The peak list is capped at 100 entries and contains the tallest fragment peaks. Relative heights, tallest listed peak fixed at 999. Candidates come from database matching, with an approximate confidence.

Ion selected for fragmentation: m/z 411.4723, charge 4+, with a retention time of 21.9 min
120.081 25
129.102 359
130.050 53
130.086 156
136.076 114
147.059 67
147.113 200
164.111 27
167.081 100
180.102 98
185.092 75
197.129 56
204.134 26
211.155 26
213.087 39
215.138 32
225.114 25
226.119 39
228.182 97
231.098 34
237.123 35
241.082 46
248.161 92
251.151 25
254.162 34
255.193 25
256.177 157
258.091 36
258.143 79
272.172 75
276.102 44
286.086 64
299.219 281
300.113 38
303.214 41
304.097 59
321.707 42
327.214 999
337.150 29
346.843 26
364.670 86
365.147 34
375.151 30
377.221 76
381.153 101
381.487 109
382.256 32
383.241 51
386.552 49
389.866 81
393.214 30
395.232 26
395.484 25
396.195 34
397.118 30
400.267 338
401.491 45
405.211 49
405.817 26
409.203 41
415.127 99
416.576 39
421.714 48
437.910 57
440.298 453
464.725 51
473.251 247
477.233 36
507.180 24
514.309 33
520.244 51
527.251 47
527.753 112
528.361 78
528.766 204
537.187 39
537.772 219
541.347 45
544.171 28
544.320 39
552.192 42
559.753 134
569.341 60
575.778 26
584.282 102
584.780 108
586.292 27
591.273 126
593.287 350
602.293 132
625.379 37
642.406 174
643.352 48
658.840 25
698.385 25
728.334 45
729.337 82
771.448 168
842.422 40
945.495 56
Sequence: none found

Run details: For digestion, trypsin was used. The peptide ions were fragmented by HCD; the mass spectrometer was Orbitrap Exploris 480.